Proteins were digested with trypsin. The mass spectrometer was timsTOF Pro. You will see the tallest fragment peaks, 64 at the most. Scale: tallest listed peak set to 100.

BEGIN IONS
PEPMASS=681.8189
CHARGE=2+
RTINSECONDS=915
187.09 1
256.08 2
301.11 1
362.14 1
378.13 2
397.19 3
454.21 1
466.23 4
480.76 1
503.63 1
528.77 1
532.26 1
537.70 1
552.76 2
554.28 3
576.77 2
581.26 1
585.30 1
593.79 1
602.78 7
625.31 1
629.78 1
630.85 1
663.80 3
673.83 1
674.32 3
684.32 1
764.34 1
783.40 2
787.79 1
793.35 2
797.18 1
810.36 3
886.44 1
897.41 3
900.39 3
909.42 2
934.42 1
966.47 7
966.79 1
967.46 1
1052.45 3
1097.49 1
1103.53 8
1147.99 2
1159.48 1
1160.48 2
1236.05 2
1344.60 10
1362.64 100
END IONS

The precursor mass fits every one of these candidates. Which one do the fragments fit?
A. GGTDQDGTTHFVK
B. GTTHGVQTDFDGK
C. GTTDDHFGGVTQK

Option B.

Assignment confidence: 99%
Peak annotations: 1362.64 p; 1103.53 y10; 602.78 y11 2+; 966.47 y9; 466.23 y4; 397.19 b4; 810.36 y7; 897.41 b9; 909.42 y8; 793.35 y7-NH3; 378.13 int DFD; 454.21 b5; 593.79 y11-H2O 2+; 581.26 y5